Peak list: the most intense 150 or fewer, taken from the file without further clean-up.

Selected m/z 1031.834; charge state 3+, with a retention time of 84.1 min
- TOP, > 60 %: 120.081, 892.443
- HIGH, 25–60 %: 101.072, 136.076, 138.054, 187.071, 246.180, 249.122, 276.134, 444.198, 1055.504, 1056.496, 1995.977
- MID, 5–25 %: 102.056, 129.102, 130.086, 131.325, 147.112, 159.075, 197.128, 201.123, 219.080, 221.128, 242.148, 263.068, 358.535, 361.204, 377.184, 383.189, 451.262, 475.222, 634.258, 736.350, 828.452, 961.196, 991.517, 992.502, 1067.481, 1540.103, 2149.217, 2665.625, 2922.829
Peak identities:
120.08 F immonium
892.44 y8
1055.50 y9
246.18 y2
101.07 Q immonium
136.08 Y immonium
147.11 y1
219.08 b2
736.35 y6
130.09 y1-NH3
634.26 b6
129.10 y1-H2O
361.20 y3
102.06 E immonium
475.22 int. VDIM[Oxidation]
377.18 int. TFQ
Best match: AM[Oxidation]TDAQFQLVTFQLGEELYGVDIM[Oxidation]DVK [strong, 90%]
Modified residues: oxidation on M2 and oxidation on M24
Calculated mass: 3092.4722 Da
Explained intensity: 46%
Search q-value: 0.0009
Residues whose order the peaks leave open: A1-M2, T3-Q6, F7-L18, G20-V21, D22-M24

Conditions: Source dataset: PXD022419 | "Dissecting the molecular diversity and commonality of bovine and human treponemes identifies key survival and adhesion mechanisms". Recorded for this sample: material: cell pellet. The digestion used trypsin. MS used: Q Exactive.